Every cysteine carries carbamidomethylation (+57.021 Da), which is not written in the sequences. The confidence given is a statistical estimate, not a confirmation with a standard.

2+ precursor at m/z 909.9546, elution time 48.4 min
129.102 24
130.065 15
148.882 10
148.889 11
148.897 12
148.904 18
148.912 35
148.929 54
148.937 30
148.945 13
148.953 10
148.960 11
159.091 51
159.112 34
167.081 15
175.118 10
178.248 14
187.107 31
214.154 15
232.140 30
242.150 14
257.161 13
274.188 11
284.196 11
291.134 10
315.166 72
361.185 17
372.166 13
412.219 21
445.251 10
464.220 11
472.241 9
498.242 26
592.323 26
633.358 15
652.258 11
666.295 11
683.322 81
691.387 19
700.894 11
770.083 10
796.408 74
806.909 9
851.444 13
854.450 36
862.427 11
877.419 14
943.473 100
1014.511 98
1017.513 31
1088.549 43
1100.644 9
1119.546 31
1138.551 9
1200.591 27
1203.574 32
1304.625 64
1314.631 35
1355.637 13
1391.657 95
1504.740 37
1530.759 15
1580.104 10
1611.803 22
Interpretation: SVQLSTDAYYVFNVGR (0.99)
PTMs: none
Chemical formula: C82H123N21O26
Monoisotopic mass: 1817.8948 Da
Precursor error: -0.1 ppm
Bond coverage: 13 of 15
Interpreted peaks: 159.11 [a2] | 175.12 [y1] | 187.11 [b2] | 232.14 [y2] | 315.17 [b3] | 361.19 [int(VFN)] | 445.25 [y4] | 592.32 [y5] | 691.39 [y6] | 854.45 [y7] | 1017.51 [y8] | 1088.55 [y9] | 1203.57 [y10] | 1304.63 [y11] | 1391.66 [y12] | 1504.74 [y13]

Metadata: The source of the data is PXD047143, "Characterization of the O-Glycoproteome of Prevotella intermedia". The sample was obtained from Prevotella intermedia ATCC 25611 = DSM 20706. Digestion enzyme: trypsin. For these measurements the instrument was Orbitrap Fusion Lumos.